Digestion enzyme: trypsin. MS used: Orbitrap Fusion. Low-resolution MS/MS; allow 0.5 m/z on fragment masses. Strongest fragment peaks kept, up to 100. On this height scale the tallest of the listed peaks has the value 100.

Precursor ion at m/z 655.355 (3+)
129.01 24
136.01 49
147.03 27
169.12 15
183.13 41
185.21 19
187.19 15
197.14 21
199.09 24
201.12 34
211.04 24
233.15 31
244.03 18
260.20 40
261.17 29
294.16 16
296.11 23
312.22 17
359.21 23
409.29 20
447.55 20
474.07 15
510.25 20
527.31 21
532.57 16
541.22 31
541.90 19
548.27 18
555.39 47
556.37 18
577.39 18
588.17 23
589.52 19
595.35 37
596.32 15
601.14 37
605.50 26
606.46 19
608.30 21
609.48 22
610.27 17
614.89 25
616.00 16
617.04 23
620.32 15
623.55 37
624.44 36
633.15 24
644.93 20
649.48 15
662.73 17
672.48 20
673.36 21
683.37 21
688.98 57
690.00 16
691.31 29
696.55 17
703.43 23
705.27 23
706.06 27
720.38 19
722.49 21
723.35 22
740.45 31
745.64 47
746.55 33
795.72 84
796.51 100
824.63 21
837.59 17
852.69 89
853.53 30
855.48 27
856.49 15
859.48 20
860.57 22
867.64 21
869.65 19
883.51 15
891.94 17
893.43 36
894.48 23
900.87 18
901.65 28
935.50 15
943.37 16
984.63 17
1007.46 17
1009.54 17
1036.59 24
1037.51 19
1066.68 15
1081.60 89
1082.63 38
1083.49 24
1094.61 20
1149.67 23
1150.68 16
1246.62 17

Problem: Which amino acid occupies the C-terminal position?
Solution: Residue: lysine (K).

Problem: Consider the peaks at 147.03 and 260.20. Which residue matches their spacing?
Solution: A difference of 113.17 is observed; it matches leucine or isoleucine (L/I), residue mass 113.08.

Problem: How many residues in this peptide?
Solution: 18 residues.

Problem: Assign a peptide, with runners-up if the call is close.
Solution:
  YPLTLGTHPEDGQPVVLK, 0.99

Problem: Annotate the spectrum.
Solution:
* 136.01 = imm(Y)
* 147.03 = y1
* 233.15 = a2
* 260.20 = y2
* 359.21 = y3
* 541.22 = y10^2
* 555.39 = y5
* 556.37 = y5 13C
* 601.14 = y17^3
* 649.48 = precursor-H2O^3
* 683.37 = y6
* 688.98 = y13^2
* 705.27 = b13^2
* 722.49 = y7-H2O
* 740.45 = y7
* 745.64 = y14^2
* 795.72 = y15^2
* 852.69 = y16^2
* 855.48 = y8
* 856.49 = y8 13C
* 883.51 = b8
* 984.63 = y9
* 1081.60 = y10
* 1082.63 = y10 13C

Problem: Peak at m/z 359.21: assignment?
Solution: m/z: 359.21 | Ion: y3 | Description: the last 3 residues (VLK), charge 1+

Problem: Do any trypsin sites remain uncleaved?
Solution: Count: 0.

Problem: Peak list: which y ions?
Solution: y1, y2, y3, y5, y6, y7, y8, y9, y10, y13, y14, y15, y16 and y17.